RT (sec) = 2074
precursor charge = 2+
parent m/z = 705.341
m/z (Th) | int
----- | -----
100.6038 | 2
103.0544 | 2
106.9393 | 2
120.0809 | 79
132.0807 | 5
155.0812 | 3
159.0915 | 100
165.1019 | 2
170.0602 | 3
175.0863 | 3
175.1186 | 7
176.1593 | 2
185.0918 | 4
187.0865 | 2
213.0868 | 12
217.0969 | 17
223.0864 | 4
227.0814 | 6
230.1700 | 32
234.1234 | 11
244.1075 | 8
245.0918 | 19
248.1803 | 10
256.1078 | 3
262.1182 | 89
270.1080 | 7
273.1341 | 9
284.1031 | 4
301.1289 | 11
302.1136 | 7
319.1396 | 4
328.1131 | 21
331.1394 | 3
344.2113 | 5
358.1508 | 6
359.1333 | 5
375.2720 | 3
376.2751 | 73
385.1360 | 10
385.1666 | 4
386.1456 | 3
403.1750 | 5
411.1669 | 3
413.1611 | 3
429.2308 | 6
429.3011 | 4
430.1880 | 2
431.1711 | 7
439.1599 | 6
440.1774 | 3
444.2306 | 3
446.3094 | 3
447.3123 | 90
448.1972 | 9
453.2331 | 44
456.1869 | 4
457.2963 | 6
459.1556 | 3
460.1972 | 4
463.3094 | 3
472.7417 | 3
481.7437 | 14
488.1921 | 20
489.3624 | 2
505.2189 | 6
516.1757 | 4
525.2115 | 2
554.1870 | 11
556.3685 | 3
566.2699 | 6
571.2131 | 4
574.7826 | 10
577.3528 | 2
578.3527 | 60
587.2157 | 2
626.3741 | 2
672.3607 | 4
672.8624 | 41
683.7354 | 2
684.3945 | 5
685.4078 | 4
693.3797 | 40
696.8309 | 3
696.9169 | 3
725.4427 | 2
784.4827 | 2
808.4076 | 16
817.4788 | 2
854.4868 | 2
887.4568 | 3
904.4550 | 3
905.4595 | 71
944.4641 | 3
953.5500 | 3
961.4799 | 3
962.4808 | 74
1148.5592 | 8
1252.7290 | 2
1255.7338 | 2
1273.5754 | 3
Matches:
1. FNWGPDDMAK[+229.1629] (near certain)
Theoretical neutral mass: 1408.6648 Da | Intensity explained: 79% | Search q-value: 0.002 | Protein match: Glycine betaine ABC transporter substrate-binding protein (DQK91_03140, A0A6P1ZJF1) | Residues: 243-252 | Organism: Oceanidesulfovibrio marinus | Measured neutral mass: 1408.667 Da
Peak labels: 376.2751 y1, 447.3123 y2, 578.3527 y3, 693.3797 y4, 808.4076 y5, 905.4595 y6, 453.2331 y6++, 962.4808 y7, 481.7437 y7++, 1148.5592 y8, 574.7826 y8++, 262.1182 b2, 448.1972 b3, 505.2189 b4, 429.3011 y2-H2O, 887.4568 y6-H2O, 444.2306 y6-H2O++, 944.4641 y7-H2O, 472.7417 y7-H2O++, 566.2699 y8-NH3++, 244.1075 b2-H2O, 245.0918 b2-NH3, 430.1880 b3-H2O, 431.1711 b3-NH3, 488.1921 b4-NH3, 234.1234 a2, 696.8309 prec-NH3++, 155.0812 int(GP), 185.0918 int(PD-CO), 213.0868 int(PD), 270.1080 int(GPD), 273.1341 int(NW-CO), 301.1289 int(NW), 328.1131 int(PDD), 358.1508 int(NWG), 385.1360 int(GPDD), 456.1869 int(WGPD), 459.1556 int(PDDM), 120.0809 Imm-F, 159.0915 Imm-W, 230.1700 intact tag

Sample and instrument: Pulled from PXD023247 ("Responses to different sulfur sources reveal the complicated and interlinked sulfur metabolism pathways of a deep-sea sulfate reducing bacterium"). Species of origin: Oceanidesulfovibrio marinus. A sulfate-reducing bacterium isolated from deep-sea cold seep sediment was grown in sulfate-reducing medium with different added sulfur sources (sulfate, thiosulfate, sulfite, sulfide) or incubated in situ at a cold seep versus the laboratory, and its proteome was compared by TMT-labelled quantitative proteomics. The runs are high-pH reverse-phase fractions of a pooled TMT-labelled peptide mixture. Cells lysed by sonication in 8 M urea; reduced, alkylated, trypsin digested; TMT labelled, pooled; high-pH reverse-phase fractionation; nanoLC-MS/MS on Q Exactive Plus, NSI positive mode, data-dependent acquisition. Conditions of this sample: run type: fraction series; strain: CS1; material: cells. The protease here was trypsin. Precursors were fragmented using HCD; instrument: Q Exactive Plus.